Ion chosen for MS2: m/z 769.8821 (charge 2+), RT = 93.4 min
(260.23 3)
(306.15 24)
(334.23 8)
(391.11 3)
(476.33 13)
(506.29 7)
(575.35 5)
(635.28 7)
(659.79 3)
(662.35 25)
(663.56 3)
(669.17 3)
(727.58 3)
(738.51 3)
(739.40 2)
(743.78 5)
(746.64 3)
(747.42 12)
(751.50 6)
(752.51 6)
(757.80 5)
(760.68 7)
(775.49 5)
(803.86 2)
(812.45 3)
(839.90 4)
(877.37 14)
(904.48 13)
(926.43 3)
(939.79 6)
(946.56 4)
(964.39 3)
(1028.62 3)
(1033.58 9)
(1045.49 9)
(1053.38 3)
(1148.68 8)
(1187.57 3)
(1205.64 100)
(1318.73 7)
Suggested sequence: (cam)-YLGDEEISVSELK
Assignment confidence: 80%
Competing matches: something unlisted - 20%
Observed mass: 1537.750 Da
Fragment matches: 260.23 = y(2)+; 476.33 = y(4)+; 575.35 = y(5)+; 662.35 = y(6)+; 775.49 = y(7)+; 904.48 = y(8)+; 1033.58 = y(9)+; 1148.68 = y(10)+; 1205.64 = y(11)+; 1318.73 = y(12)+; 659.79 = y(12)++; 334.23 = b(2)+; 391.11 = b(3)+; 506.29 = b(4)+; 635.28 = b(5)+; 877.37 = b(7)+; 964.39 = b(8)+; 1187.57 = y(11)-H2O+; 946.56 = b(8)-H2O+; 1045.49 = b(9)-H2O+; 306.15 = a(2)+

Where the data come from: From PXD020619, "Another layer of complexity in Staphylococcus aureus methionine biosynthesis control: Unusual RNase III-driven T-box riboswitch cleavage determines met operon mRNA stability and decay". The specimen is from Staphylococcus aureus subsp. aureus str. Newman. Experimental condition: strain: Newman; material: cells; medium: chemically defined medium without methionine; treatment: methionine addition after methionine deprivation; dose: 10 mM methionine; time: 240 min after methionine addition; method: Orbitrap Elite, label-free. Cleavage enzyme: trypsin. The method of fragmentation was CID. Low-resolution MS/MS; allow 0.5 m/z on fragment masses.